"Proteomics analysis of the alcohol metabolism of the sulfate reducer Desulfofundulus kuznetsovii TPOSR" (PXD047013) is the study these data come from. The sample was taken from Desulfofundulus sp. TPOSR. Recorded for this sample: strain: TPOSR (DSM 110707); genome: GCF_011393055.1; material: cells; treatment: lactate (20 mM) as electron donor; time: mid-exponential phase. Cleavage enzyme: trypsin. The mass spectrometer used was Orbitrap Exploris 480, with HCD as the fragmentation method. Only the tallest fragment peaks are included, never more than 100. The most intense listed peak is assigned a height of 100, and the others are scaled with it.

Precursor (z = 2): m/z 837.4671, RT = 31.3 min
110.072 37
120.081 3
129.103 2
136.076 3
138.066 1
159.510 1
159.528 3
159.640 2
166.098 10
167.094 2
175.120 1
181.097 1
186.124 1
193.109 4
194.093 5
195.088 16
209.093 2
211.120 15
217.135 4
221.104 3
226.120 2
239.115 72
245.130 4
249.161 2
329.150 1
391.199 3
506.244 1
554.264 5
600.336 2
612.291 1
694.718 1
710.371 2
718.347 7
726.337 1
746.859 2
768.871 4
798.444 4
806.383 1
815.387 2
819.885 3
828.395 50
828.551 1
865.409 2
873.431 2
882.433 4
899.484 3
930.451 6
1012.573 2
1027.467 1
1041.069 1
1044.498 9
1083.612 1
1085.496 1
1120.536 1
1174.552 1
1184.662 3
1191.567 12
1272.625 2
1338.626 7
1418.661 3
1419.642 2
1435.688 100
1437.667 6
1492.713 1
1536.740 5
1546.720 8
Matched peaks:
600.336 y6
798.444 y8
899.484 y9
1012.573 y10
1083.612 y11
1184.662 y12
391.199 b3
129.103 y1-H2O
186.124 y2-H2O
249.161 a2
136.076 Imm-Y
Possible peptides:
- YINVTAITPTPLGEGK (90%)
Molecular formula: C76H124N18O24; Bonds covered: 7 of 15; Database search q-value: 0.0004; Protein match: Formate--tetrahydrofolate ligase (fhs, A0A1M6DXT7); Protein positions: 64-79; Precursor neutral mass: 1672.920 Da